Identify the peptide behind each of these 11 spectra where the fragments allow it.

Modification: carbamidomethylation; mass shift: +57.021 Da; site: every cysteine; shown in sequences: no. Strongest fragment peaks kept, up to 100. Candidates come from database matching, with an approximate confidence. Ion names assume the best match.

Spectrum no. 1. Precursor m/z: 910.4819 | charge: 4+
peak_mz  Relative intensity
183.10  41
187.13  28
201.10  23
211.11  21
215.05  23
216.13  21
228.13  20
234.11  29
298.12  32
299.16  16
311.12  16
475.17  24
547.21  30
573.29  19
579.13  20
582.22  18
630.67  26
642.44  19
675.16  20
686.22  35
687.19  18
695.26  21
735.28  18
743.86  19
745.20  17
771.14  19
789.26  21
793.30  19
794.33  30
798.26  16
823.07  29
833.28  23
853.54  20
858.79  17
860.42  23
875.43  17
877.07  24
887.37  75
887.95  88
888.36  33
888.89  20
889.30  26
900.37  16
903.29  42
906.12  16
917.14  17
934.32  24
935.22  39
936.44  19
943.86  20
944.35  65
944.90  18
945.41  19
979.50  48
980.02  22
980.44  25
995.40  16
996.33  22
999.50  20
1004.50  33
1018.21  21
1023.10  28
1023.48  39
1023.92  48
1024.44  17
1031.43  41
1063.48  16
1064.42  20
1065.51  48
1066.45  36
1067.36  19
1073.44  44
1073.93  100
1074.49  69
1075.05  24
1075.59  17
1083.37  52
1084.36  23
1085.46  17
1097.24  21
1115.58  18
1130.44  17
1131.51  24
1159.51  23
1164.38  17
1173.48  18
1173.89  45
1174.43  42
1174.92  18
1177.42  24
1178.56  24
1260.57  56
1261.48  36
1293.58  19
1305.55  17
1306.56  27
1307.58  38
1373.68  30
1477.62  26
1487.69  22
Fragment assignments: y2 234.11; y4 475.17; y9 1004.50; y12 1260.57; y13 1373.68; y14++ 743.86; y17++ 887.95; y18++ 944.35; y19++ 979.50; y20++ 1023.48; y21++ 1073.93; y23++ 1173.89; y28++ 1477.62; b5 573.29; b6 686.22; b7 833.28; b8 996.33; b9 1083.37; b11 1293.58; b16++ 877.07; y10-NH3 1115.58; precursor-H2O++++ 906.12; b6 isotope 687.19; b9 isotope 1084.36; y12 isotope 1261.48
Proposed sequence: SKENNIFYSPISITSALGMVLLGAKDNTAQQISK, probability 99%
Modified residues: none
From protein: Serpin B4 (SERPINB4, P48594)

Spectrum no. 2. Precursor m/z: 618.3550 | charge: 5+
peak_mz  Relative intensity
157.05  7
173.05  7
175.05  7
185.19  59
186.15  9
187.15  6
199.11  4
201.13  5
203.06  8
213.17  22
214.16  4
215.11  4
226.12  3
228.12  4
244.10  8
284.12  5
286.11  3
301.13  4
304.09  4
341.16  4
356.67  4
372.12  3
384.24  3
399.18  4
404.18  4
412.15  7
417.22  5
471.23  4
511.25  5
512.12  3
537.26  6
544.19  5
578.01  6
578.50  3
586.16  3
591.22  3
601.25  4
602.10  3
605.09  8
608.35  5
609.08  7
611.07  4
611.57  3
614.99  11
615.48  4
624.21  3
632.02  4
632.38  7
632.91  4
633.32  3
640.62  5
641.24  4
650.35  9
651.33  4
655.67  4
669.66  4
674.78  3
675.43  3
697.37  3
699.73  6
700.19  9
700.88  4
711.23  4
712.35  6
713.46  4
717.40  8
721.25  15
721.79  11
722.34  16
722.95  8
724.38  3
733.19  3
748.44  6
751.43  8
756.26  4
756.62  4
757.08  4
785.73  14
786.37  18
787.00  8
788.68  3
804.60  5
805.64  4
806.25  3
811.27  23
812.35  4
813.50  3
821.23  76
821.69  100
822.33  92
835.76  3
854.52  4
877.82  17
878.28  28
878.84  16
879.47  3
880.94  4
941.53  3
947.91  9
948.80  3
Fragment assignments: y2 244.10; y3 404.18; y6 717.40; y8 941.53; y11++ 650.35; y17++ 947.91; b2 203.06; b3 304.09; b4 417.22; b8 854.52; y7-H2O 786.37; b2-H2O 185.19; y12++ or y6-NH3 700.19; precursor-H2O^5 614.99
Proposed sequence: SDTLIKPVLVKPEGVLVEKTHSSLLCPK, probability 99%
Modified residues: only the fixed ones
From protein: Alpha-2-macroglobulin-like protein 1 (A2ML1, A8K2U0)

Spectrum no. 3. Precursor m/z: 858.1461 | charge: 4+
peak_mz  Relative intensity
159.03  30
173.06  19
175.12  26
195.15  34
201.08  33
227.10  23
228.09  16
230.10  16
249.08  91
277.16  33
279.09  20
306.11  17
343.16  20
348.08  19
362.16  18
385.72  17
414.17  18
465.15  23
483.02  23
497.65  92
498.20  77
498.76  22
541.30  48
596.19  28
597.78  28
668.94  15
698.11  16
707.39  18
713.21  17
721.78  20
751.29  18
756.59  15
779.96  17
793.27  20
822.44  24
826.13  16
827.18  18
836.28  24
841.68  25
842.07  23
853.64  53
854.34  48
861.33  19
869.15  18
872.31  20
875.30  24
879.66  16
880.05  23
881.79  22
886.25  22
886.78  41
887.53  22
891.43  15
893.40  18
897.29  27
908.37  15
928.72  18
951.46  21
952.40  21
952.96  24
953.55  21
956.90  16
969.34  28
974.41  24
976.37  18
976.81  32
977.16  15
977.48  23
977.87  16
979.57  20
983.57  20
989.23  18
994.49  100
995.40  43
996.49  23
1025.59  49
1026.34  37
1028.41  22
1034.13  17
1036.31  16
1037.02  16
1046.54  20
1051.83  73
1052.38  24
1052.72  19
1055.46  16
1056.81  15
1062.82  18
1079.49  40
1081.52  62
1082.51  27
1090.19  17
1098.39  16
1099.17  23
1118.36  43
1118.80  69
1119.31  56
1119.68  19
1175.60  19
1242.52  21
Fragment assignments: y1 175.12; y8 897.29; y9 994.49; y9++ 497.65; y10 1081.52; y10++ 541.30; y17++ 951.46; y28+++ 1079.49; b2 195.15; b15++ 886.78; b17++ 1025.59; b19++ 1118.80; b26+++ 976.81; b3-H2O 306.11; precursor-H2O++++ 853.64; Imm-W 159.03; y9 isotope 995.40; y10 isotope 1082.51
Proposed sequence: HGESAWNLENRFSGWYDADLSPAGHEEAKR, probability 99%
Modified residues: none
From protein: Phosphoglycerate mutase 1 (PGAM1, P18669)

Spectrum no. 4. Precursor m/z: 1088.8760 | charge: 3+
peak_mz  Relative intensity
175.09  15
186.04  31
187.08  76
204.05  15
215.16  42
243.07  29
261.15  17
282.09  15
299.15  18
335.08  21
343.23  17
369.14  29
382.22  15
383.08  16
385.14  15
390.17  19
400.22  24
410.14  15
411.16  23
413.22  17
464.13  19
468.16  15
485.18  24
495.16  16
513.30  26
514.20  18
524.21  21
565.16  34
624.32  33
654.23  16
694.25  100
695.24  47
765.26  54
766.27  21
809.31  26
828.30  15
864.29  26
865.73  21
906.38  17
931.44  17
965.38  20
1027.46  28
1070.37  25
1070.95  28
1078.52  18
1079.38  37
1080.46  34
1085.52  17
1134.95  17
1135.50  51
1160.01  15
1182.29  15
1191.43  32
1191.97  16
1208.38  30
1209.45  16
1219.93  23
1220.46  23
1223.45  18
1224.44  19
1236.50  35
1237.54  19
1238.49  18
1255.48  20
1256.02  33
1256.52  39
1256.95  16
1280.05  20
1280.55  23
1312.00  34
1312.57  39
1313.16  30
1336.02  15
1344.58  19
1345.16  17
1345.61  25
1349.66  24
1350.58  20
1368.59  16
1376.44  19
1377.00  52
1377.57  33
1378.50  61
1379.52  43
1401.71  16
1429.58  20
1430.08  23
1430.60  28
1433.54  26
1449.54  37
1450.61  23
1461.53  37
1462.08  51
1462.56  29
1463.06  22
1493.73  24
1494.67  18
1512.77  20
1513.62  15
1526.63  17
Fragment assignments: y1 175.09; y2 335.08; y3 464.13; y4 565.16; y5 694.25; y6 765.26; y7 864.29; y8 965.38; y9 1079.38; y10 1208.38; y12 1378.50; y13 1449.54; y16++ 906.38; y18++ 1027.46; y19++ 1070.95; y20++ 1134.95; y22++ 1256.02; y23++ 1312.57; y24++ 1377.00; y26++ 1462.08; b2 215.16; b3 343.23; b4 400.22; b5 513.30; a2 187.08; b4-NH3 or y6++ 383.08; y21++ or y10-NH3 1191.43; y5 isotope 695.24; y6 isotope 766.27; y10 isotope 1209.45; y12 isotope 1379.52; y13 isotope 1450.61
Proposed sequence: TLQGLEIELQSQLSM[+15.9949]KAGLENTVAETECR, probability 99%
Modified residues: oxidation on M15
From protein: Keratin, type I cytoskeletal 13 (KRT13, P13646)

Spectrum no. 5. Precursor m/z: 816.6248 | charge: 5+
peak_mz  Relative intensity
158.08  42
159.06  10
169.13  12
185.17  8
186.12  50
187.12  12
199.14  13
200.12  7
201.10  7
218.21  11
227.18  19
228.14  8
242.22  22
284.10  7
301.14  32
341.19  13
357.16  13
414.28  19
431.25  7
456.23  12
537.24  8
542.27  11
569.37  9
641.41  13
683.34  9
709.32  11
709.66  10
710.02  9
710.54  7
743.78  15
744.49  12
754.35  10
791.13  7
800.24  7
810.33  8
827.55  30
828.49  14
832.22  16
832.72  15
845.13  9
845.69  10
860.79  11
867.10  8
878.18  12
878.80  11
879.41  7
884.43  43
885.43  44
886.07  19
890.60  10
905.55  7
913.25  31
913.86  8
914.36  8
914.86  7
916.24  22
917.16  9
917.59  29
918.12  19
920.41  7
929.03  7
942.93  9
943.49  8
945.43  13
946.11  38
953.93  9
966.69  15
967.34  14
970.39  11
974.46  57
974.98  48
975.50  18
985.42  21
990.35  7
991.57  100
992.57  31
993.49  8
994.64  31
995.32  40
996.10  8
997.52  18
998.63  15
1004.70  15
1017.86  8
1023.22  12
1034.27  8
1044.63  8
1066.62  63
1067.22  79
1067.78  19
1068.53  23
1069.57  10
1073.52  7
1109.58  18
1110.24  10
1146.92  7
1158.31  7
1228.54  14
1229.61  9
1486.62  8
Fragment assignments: y2 218.21; y4 431.25; y8 827.55; y9 884.43; y10 997.52; y11 1068.53; y12 1228.54; y13++ 683.34; y18++ 929.03; y20+++ 709.66; y22+++ 791.13; y27++ 1486.62; y27+++ 991.57; y29+++ 1066.62; y30+++ 1109.58; b2 186.12; b3 301.14; b5 542.27; b6 641.41; b7 754.35; b24+++ 905.55; b26+++ 1004.70; y2-NH3 201.10; y8-NH3 810.33; b2-NH3 169.13; b3-NH3 284.10; a2 158.08; b18++ or y28+++ 1034.27; y8 isotope 828.49; y11 isotope 1069.57; y12 isotope 1229.61
Proposed sequence: NADLQVLKPEPELVYEDLRGSVTFHCALGPEVANVAK, probability 98%
Modified residues: only the fixed ones
From protein: Polymeric immunoglobulin receptor (PIGR, P01833)

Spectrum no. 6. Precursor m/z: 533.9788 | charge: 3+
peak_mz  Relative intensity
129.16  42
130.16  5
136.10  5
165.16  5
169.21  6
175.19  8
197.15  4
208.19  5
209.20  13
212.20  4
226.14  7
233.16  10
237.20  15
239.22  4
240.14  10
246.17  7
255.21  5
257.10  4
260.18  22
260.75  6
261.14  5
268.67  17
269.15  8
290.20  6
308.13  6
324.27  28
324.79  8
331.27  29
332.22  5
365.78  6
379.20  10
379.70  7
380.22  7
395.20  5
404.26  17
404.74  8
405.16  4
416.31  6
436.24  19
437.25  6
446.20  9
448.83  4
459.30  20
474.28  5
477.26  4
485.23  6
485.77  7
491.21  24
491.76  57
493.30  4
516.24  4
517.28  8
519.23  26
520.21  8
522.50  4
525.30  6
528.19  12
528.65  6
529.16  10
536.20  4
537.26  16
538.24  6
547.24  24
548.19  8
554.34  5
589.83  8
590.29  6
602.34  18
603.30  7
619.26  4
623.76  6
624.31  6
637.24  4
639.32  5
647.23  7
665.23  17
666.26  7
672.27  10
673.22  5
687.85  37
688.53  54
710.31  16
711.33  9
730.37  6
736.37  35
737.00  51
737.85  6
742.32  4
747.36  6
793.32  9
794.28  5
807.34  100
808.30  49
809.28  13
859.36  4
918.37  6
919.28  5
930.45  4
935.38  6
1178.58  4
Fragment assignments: y3 416.31; y5 602.34; y6 730.37; y7 859.36; y8 930.45; y10 1178.58; y10++ 589.83; y11++ 639.32; y12++ 687.85; y12+++ 459.30; y13++ 736.37; b2 226.14; b8++ 436.24; y1-H2O 129.16; b2-H2O 208.19; b4-H2O 404.26; b10-H2O++ 519.23; y5 isotope 603.30
Proposed sequence: KPPVTFAEKGELRK, probability 99%
Modified residues: none
From protein: Tripartite motif-containing protein 29 (TRIM29, Q14134)

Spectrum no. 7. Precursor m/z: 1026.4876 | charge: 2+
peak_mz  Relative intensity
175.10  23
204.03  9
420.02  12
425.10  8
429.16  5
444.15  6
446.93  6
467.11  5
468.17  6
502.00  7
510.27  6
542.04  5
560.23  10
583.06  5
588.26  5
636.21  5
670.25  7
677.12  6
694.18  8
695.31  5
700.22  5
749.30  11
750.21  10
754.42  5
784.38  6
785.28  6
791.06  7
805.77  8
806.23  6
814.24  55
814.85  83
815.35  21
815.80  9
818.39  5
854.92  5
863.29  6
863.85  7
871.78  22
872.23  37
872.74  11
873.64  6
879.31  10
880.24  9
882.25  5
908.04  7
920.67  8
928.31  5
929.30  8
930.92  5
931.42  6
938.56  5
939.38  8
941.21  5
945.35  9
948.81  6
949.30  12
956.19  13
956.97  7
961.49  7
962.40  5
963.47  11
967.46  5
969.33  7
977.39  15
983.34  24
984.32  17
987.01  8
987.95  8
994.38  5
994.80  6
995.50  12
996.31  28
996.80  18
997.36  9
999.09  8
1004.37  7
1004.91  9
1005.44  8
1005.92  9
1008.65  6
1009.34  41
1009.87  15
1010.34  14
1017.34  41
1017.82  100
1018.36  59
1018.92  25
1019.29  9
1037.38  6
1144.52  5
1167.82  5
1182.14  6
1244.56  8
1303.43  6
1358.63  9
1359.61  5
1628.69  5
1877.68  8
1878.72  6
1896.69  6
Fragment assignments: y1 175.10; y3 420.02; y5 636.21; y6 749.30; y10 1244.56; y11 1358.63; y13++ 814.85; y14++ 872.23; b4 425.10; b6 694.18; b9 1037.38; b11 1303.43; b16 1877.68; b16++ 939.38; b6-NH3 677.12; a5 510.27; precursor-H2O++ 1017.82; precursor-NH3++ 1018.36; y11 isotope 1359.61; b16 isotope 1878.72
Proposed sequence: HGDDLRNTKHEISEMNR, probability 99%
Modified residues: none
From protein: Keratin, type II cytoskeletal 5 (KRT5, P13647)

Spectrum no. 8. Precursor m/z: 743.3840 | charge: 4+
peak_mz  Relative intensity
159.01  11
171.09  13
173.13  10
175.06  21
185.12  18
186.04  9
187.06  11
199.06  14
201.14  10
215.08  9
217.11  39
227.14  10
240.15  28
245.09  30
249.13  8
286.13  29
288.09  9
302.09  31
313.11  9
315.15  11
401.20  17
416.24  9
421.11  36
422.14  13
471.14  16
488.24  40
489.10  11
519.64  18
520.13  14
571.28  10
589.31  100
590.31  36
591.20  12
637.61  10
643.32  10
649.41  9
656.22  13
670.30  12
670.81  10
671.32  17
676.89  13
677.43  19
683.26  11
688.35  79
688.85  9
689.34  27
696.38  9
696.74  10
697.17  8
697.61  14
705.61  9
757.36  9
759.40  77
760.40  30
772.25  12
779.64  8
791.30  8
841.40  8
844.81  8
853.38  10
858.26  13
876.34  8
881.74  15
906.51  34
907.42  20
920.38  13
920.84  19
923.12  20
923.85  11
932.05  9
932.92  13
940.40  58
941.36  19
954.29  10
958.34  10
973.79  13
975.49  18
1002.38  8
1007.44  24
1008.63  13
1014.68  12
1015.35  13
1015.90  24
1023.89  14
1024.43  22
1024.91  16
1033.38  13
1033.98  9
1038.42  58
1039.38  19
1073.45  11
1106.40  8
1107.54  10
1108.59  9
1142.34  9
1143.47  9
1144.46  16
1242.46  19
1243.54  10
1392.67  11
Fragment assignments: y1 175.06; y2 288.09; y3 401.20; y4 488.24; y5 589.31; y6 688.35; y7 759.40; y8 906.51; y9 1007.44; y10 1108.59; b3 421.11; b11 1392.67; b11++ 696.74; b14++ 853.38; b16++ 932.05; b19++ 1106.40; y5-H2O 571.28; y6-NH3 671.32; a9 1107.54; Imm-W 159.01; b3 isotope 422.14; y4 isotope 489.10; y5 isotope 590.31; y7 isotope 760.40; y8 isotope 907.42; y9 isotope 1008.63
Proposed sequence: EKYLTWASRQEPSQGTTTFAVTSILR, probability 90%
Modified residues: none
From protein: Immunoglobulin heavy constant alpha 1 (IGHA1, P01876)

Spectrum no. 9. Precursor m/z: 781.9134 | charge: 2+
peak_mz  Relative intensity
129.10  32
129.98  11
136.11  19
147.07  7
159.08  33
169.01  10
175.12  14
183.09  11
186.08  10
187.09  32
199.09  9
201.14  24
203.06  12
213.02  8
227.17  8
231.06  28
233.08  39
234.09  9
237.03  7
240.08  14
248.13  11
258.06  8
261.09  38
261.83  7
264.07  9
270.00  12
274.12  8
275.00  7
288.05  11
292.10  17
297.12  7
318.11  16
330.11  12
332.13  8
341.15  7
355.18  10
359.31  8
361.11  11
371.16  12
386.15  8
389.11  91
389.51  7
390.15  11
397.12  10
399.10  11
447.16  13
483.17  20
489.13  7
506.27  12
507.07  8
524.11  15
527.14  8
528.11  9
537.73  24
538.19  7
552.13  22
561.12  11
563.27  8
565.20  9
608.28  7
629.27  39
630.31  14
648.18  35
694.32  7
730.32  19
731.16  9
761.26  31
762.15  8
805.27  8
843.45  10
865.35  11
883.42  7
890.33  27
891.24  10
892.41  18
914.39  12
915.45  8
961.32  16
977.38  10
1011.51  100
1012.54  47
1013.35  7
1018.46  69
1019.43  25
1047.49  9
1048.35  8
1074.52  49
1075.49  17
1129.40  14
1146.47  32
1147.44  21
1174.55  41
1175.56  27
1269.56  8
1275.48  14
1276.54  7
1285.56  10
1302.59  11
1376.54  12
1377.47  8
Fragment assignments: y1 147.07; y5 629.27; y6 730.32; y7 843.45; y8 914.39; y9 1011.51; y9++ 506.27; y10 1174.55; y11 1302.59; b2 261.09; b3 389.11; b4 552.13; y1-H2O 129.10; y2-NH3 258.06; y3-NH3 386.15; y11-NH3 1285.56; b3-H2O 371.16; a2 233.08; a3 361.11; a4 524.11; a7 805.27; Imm-Y 136.11; y5 isotope 630.31; y6 isotope 731.16; y8 isotope 915.45; y9 isotope 1012.54; y10 isotope 1175.56
Proposed sequence: PYQYPALTPEQKK, probability 99%
Modified residues: none
From protein: Fructose-bisphosphate aldolase A (ALDOA, P04075)

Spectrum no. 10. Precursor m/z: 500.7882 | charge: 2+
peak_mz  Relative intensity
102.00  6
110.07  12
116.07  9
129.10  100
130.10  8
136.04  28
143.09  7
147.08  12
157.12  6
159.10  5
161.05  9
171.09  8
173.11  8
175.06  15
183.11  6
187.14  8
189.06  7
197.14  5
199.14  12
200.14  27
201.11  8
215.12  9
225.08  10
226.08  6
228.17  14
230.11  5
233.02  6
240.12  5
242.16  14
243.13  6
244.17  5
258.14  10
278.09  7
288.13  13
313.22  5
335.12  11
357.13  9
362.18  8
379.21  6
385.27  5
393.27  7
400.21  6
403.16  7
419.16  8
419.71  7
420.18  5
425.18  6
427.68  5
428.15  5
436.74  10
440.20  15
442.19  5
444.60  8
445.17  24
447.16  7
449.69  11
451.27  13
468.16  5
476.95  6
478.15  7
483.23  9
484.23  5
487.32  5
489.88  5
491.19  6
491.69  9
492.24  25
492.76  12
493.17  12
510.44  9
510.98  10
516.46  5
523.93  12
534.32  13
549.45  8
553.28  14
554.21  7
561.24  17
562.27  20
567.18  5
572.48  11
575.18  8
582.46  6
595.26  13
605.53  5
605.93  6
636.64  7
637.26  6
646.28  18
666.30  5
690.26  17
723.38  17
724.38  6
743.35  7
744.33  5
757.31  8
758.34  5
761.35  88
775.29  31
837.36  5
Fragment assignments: y1 147.08; y3 440.20; y4 553.28; y5 666.30; y6 723.38; y6++ 362.18; b2 278.09; b3 335.12; b5 561.24; y1-H2O 129.10; precursor-H2O++ 491.69; Imm-H 110.07; y4 isotope 554.21; y6 isotope 724.38
Proposed sequence: YNGLIHRK, probability 80% or other, probability 20%

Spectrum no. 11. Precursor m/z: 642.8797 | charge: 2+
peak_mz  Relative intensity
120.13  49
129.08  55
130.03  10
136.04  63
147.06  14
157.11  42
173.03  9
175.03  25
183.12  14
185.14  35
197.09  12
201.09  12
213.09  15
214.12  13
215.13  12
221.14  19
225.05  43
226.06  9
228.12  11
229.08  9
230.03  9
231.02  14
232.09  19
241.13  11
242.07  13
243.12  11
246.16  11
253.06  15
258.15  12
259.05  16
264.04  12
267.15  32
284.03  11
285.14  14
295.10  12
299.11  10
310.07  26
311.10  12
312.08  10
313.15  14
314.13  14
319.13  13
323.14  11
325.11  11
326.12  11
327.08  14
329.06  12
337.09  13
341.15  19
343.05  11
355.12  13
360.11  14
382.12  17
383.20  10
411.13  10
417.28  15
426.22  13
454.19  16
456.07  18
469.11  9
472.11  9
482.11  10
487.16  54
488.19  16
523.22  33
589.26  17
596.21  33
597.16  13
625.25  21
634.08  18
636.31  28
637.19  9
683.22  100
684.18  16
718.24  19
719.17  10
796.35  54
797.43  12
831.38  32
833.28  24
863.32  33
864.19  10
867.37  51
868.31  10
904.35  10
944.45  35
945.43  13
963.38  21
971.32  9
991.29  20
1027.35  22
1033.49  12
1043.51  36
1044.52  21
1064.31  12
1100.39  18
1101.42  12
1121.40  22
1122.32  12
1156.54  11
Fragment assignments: y1 175.03; y3 417.28; y5 589.26; y6 718.24; y7 831.38; y8 944.45; y9 1043.51; y10 1156.54; b2 242.07; b3 341.15; b4 454.19; y1-H2O 157.11; b2-NH3 225.05; b3-H2O 323.14; a3 313.15; precursor-H2O++ 634.08; y6 isotope 719.17; y8 isotope 945.43; y9 isotope 1044.52
Proposed sequence: KLVIIEGDLER, probability 95%
Modified residues: none
From protein: Tropomyosin alpha-3 chain (TPM3, P06753)

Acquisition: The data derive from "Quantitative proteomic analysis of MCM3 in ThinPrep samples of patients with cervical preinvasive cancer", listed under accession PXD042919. The sample was taken from Homo sapiens. The peptides result from digestion with trypsin. Expect fragment mass errors of up to 0.5 m/z.